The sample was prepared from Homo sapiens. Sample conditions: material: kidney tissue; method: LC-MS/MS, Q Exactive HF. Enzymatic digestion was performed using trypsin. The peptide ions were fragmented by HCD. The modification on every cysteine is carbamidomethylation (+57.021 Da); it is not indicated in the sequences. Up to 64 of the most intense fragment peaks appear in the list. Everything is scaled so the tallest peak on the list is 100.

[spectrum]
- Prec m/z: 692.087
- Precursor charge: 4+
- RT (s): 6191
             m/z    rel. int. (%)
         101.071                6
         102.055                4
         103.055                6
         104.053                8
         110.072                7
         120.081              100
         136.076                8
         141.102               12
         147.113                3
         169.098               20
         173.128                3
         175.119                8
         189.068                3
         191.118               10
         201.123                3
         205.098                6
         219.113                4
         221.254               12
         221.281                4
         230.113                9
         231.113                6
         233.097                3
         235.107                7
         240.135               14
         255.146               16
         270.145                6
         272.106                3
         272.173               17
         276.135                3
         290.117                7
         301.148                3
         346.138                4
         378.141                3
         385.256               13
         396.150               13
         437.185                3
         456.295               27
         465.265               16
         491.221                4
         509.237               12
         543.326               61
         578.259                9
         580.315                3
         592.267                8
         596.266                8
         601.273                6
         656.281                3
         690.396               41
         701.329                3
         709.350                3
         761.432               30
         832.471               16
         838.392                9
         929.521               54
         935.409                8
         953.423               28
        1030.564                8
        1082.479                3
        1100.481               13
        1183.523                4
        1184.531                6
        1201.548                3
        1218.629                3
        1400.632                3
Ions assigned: 175.12 -> y1 +R; 272.17 -> y2 +P; 385.26 -> y3 +L; 456.30 -> y4 +A; 543.33 -> y5 +S; 690.40 -> y6 +F; 761.43 -> y7 +A; 832.47 -> y8 +A; 929.52 -> y9 +P; 465.27 -> y9++; 1030.56 -> y10 +T; 1218.63 -> y12 +GM; 396.15 -> b3 +EEH; 509.24 -> b4 +L; 596.27 -> b5 +S; 709.35 -> b6 +I; 838.39 -> b7 +E; 953.42 -> b8 +D; 1100.48 -> b9 +F; 1201.55 -> b10 +T; 601.27 -> b10++; 1400.63 -> b12 +QA; 255.15 -> y2-NH3; 378.14 -> b3-H2O; 491.22 -> b4-H2O; 578.26 -> b5-H2O; 935.41 -> b8-H2O; 1082.48 -> b9-H2O; 1183.52 -> b10-H2O; 592.27 -> b10-H2O++; 102.06 -> a1; 141.10 -> int PA-CO; 169.10 -> int PA; 173.13 -> int LS-CO; 189.07 -> int GM; 191.12 -> int AF-CO; 201.12 -> int LS; 205.10 -> int FG; 219.11 -> int AF; 230.11 -> int TQ; 233.10 -> int MT; 235.11 -> int FS; 240.14 -> int PAA; 270.15 -> int TPA; 272.11 -> int GMT-H2O; 276.14 -> int AFG; 290.12 -> int GMT; 437.19 -> int FGMT; 101.07 -> Q immonium; 104.05 -> M immonium; 110.07 -> H immonium; 120.08 -> F immonium
Peptide call: EEHLSIEDFTQAFGMTPAAFSALPR [firm]
Mods: none | Chemical formula: C124H185N31O39S | Calculated monoisotopic mass: 2764.3167 Da | Taxon: Homo sapiens | Order taken from the database: E1-H3, Q11-A12, G14-M15